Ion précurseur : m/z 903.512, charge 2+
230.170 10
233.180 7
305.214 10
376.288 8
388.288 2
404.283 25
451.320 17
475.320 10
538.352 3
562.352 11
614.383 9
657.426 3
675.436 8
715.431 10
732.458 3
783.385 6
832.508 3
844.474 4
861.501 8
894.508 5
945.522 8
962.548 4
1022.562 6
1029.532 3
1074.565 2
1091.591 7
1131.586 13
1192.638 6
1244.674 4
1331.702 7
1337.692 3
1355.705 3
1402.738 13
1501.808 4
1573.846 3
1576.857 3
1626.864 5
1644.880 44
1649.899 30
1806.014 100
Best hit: [+304.2071]-VASLGETETYK[+304.2071]
Conf.: high, 99%
Monoisotopic mass: 1805.0068 Da
Share of listed intensity explained: 70%
Precursor neutral mass: 1805.009 Da
Residues whose order the peaks leave open: none
Fragment ions:
305.214  tag ion
376.288  a1
404.283  b1
451.320  y1
475.320  b2
562.352  b3
614.383  y2
657.426  b4-H2O
675.436  b4
715.431  y3
732.458  b5
844.474  y4
861.501  b6
894.508  prec-H2O²⁺
945.522  y5
962.548  b7
1074.565  y6
1091.591  b8
1131.586  y7
1192.638  b9
1244.674  y8
1331.702  y9
1337.692  b10-H2O
1355.705  b10
1402.738  y10
1806.014  prec

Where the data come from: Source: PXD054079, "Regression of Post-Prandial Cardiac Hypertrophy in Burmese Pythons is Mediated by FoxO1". Species sampled: Python bivittatus. The enzyme used for digestion was trypsin. Measured on Q Exactive HF-X. These are deconvoluted peaks, so an ion of higher charge, the precursor included, can appear at its 1+ m/z.